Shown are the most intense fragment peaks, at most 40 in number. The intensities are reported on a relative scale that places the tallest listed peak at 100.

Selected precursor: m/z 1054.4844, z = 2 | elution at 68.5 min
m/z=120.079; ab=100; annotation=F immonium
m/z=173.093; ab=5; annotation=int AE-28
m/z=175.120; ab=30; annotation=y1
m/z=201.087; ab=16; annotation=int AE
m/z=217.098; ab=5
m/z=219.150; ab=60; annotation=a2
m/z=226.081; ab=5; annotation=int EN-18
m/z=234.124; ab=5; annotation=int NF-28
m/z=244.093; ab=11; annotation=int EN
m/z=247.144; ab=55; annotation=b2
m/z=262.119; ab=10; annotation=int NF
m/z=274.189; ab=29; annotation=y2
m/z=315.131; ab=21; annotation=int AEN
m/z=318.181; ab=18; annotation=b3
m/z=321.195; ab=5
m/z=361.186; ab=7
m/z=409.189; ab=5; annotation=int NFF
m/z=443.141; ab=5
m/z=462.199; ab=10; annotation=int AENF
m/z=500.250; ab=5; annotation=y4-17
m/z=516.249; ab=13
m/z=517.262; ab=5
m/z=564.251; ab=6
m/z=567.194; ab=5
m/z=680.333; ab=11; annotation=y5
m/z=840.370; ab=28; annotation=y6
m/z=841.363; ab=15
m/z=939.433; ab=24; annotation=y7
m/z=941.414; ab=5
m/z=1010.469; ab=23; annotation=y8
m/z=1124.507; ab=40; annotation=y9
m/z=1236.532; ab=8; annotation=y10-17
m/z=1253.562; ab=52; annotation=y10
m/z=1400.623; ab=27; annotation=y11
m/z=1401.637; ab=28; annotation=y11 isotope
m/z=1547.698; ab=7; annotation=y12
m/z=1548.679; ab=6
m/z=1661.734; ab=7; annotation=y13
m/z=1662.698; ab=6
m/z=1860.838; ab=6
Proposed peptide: FVAENFFENAVC[Carbamidomethyl]YNEVR 0.99
Formula: C95H134N24O29S | Calculated mass: 2106.9469 Da | Precursor error: +3.5 ppm | Bond coverage: 13 of 16 | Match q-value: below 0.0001 | Observed mass: 2106.954 Da | Residues whose order the peaks leave open: F1-V2, Y13-E15

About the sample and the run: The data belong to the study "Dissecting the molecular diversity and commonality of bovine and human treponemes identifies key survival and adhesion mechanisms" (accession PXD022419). Protease for the digest: trypsin. Spectra were acquired on Q Exactive.